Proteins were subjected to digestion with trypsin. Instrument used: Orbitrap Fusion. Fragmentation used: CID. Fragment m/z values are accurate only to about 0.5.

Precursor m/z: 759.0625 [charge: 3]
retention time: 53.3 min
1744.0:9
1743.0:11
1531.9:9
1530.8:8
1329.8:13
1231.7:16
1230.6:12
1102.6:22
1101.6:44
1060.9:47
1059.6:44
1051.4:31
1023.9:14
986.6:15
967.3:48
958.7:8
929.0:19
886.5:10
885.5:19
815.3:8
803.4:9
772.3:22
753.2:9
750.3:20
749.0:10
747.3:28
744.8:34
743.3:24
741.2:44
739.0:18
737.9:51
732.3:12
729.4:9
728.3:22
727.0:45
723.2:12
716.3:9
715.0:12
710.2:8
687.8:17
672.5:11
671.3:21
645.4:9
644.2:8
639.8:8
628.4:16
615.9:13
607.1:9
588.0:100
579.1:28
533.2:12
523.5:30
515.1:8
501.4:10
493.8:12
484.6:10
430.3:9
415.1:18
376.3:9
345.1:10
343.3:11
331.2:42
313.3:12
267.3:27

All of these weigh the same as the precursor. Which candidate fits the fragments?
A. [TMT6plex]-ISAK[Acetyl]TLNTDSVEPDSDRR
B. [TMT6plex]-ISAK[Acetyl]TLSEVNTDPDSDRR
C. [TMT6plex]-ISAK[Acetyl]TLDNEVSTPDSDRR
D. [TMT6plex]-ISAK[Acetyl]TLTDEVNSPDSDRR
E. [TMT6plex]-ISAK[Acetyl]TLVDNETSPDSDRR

The answer is D.

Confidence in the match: 0.99
Interpreted peaks: 331.2 is y2 +RR, 533.2 is y4 +SD, 267.3 is y4^2, 523.5 is y9^2, 588.0 is y10^2 +E, 645.4 is y11^2 +D, 967.3 is y17^2, 343.3 is b1 +[TMT6plex]-I, 430.3 is b2 +S, 501.4 is b3 +A, 671.3 is b4 +K[Acetyl], 772.3 is b5 +T, 885.5 is b6 +L, 986.6 is b7 +T, 493.8 is b7^2, 1101.6 is b8 +D, 1230.6 is b9 +E, 615.9 is b9^2, 1329.8 is b10 +V, 1530.8 is b12 +NS, 1743.0 is b14 +PD, 1051.4 is b17^2 +SDR, 515.1 is y4-18, 728.3 is y6-17, 815.3 is y7-17, 743.3 is y13-18^2, 753.2 is precursor-18^3, 729.4 is y6-17 isotope, 886.5 is b6 isotope, 1102.6 is b8 isotope, 1531.9 is b12 isotope, 1744.0 is b14 isotope